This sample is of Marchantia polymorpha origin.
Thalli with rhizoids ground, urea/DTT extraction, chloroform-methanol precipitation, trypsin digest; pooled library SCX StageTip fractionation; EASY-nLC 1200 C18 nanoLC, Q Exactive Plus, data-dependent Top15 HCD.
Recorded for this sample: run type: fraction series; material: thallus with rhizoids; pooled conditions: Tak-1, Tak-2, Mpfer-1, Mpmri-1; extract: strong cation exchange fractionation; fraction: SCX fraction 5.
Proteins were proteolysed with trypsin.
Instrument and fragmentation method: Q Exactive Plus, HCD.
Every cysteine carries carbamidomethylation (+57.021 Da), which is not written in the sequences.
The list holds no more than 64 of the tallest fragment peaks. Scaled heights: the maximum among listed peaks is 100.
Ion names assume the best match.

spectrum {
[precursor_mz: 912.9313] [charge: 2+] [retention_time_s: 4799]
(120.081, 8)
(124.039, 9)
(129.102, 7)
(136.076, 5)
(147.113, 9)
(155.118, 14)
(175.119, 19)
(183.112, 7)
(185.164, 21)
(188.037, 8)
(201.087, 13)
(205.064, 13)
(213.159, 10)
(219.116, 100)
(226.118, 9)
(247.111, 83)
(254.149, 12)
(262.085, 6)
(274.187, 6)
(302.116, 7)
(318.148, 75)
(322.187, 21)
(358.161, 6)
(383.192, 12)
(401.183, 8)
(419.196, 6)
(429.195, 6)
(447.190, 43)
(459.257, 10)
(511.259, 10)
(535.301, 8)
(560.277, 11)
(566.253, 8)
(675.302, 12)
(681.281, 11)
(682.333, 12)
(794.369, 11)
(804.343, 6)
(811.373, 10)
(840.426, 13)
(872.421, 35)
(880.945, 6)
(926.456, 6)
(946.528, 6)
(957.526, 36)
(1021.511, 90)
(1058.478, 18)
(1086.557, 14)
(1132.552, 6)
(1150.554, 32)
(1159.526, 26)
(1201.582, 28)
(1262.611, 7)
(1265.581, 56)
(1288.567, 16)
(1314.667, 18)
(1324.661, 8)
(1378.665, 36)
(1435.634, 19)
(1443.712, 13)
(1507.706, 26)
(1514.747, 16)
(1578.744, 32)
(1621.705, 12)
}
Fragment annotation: 175.119 -> y1+ | 274.187 -> y2+ | 535.301 -> y4+ | 682.333 -> y5+ | 811.373 -> y6+ | 1021.511 -> y8+ | 511.259 -> y8++ | 1150.554 -> y9+ | 1265.581 -> y10+ | 1378.665 -> y11+ | 1507.706 -> y12+ | 1578.744 -> y13+ | 247.111 -> b2+ | 318.148 -> b3+ | 447.190 -> b4+ | 560.277 -> b5+ | 675.302 -> b6+ | 804.343 -> b7+ | 1086.557 -> y9-CH4SO+ | 1132.552 -> y9-H2O+ | 1201.582 -> y10-CH4SO+ | 1314.667 -> y11-CH4SO+ | 1443.712 -> y12-CH4SO+ | 1514.747 -> y13-CH4SO+ | 183.112 -> b2-CH4SO+ | 254.149 -> b3-CH4SO+ | 383.192 -> b4-CH4SO+ | 219.116 -> a2+ | 419.196 -> a4+ | 201.087 -> internal-AE | 358.161 -> internal-ELD | 429.195 -> internal-AELD | 120.081 -> imm. F
Top hit: M[+15.9949]VAELDEPLEM[+15.9949]NFVR (0.99)
Precursor error: +2.6 ppm
Taxon: Marchantia polymorpha
Stretches of unproven order: M1-V2, P8-L9, N12-F13
Apparently also in the isolation window: GM[+15.9949]GEFETTYLDEDFR (2+), giving 205.064 -> b2+ | 262.085 -> b3+ | 322.187 -> y2+ | 566.253 -> y4+ | 681.281 -> y5+ | 794.369 -> y6+ | 1058.478 -> y8+ | 1159.526 -> y9+ | 1288.567 -> y10+ | 1435.634 -> y11+ | 1621.705 -> y13+